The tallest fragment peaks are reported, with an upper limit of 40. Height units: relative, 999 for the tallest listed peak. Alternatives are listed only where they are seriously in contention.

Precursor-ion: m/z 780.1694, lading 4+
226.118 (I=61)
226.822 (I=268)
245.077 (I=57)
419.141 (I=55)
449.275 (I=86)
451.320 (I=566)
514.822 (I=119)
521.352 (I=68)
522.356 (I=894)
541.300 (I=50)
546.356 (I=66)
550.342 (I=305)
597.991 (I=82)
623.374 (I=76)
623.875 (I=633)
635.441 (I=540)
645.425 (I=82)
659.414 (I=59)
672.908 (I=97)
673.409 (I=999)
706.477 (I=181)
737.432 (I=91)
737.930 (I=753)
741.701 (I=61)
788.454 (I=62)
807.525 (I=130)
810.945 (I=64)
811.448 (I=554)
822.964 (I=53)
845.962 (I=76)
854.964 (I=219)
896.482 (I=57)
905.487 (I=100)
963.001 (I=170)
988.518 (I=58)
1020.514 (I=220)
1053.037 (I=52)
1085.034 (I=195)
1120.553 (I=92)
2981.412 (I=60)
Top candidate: [TMTpro]-SK[TMTpro]GFAFVEM[Oxidation]STDDEAATAIAK[TMTpro] - 0.99
Molecular formula: C119[13C]21H224N26[15N]6O44S
Error: -1.2 ppm
Intensity explained: 82%
Backbone bonds with an ion: 17 of 20
Species: Bdellovibrio bacteriovorus
Precursor neutral mass: 3116.648 Da
Labelled peaks: {"245.077": "internal-DE", "419.141": "internal-STDD", "451.320": "y1", "514.822": "b4^2", "522.356": "y2", "550.342": "b5^2", "623.875": "b6^2", "635.441": "y3", "673.409": "b7^2", "706.477": "y4", "737.930": "b8^2", "807.525": "y5", "811.448": "b9^2", "845.962": "b10-H2O^2", "854.964": "b10^2", "896.482": "b11-H2O^2", "905.487": "b11^2", "963.001": "b12^2", "1020.514": "b13^2", "1085.034": "b14^2", "1120.553": "b15^2"}

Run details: The sample analysed here came from Bdellovibrio bacteriovorus HD100. Conditions of this sample: strain: HD100 and K-12 MG1655; material: cell pellet; genotype: wild type; medium: Ca/HEPES buffer. The protease used was trypsin. Tandem mass spectra were obtained on Orbitrap Fusion Lumos.